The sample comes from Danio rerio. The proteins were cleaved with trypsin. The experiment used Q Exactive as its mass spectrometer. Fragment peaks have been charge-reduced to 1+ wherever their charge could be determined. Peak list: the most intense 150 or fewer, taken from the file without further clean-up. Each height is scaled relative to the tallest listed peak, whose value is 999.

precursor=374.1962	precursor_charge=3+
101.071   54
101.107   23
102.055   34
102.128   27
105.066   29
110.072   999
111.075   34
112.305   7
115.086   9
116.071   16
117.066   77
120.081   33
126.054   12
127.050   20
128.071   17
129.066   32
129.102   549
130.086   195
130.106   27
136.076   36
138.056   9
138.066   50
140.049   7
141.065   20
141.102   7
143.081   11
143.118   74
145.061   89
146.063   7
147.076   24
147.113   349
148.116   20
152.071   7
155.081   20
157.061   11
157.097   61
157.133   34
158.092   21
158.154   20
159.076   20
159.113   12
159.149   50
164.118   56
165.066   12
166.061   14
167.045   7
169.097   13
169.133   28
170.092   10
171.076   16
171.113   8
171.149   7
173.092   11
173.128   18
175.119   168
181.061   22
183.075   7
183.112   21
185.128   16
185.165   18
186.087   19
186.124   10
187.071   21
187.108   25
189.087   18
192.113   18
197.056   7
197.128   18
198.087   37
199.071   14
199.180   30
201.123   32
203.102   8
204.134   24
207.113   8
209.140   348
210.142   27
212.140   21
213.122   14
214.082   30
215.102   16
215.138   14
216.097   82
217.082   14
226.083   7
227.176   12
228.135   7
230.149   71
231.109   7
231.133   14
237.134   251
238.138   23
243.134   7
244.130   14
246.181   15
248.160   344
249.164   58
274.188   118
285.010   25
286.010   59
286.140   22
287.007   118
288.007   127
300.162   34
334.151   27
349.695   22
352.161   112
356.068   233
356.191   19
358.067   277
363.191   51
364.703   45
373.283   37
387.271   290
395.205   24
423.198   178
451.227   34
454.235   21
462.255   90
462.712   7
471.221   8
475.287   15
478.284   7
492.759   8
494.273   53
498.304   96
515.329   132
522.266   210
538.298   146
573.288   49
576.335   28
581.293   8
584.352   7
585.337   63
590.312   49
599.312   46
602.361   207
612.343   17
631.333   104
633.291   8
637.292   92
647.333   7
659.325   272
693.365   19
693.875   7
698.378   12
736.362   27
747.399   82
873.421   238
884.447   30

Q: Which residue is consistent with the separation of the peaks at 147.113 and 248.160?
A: Delta = 101.047; match: threonine (T) (residue mass 101.048).

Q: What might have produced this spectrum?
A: HVGEVHVDTK
P(correct): 99%

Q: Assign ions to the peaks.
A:
m/z 101.11: imm. K
m/z 102.06: imm. E
m/z 110.07: imm. H
m/z 111.08: imm. H isotope
m/z 116.07: y2-NH3++
m/z 129.10: y1-H2O+
m/z 130.09: y1-NH3+
m/z 130.11: y1-H2O+ isotope
m/z 147.11: y1+
m/z 148.12: y1+ isotope
m/z 157.10: internal VG
m/z 159.08: internal GE-CO
m/z 173.09: y3-H2O++
m/z 187.07: internal GE
m/z 187.11: internal VD-CO
m/z 189.09: internal DT-CO
m/z 199.07: internal DT-H2O
m/z 209.14: a2+
m/z 210.14: a2+ isotope
m/z 215.10: internal VD
m/z 217.08: internal DT
m/z 230.15: y2-H2O+
m/z 231.13: y2-NH3+
m/z 237.13: b2+
m/z 238.14: b2+ isotope
m/z 248.16: y2+
m/z 249.16: y2+ isotope
m/z 286.14: internal VGE
m/z 300.16: y5++
m/z 349.70: y6++
m/z 352.16: internal HVD
m/z 363.19: y3+
m/z 395.21: a4+
m/z 423.20: b4+
m/z 451.23: internal VHVD
m/z 462.26: y4+
m/z 494.27: a5+
m/z 522.27: b5+
m/z 599.31: y5+
m/z 631.33: a6+
m/z 659.33: b6+
m/z 698.38: y6+
m/z 873.42: b8+
m/z 884.45: y8+

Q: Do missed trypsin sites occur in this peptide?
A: No missed cleavages.

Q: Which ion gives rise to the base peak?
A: That's imm. H at m/z 110.072, in other words the immonium ion of histidine.

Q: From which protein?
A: Si:ch211-153b23.5 (si:ch211-153b23.5, E7F569), residues 183 to 192.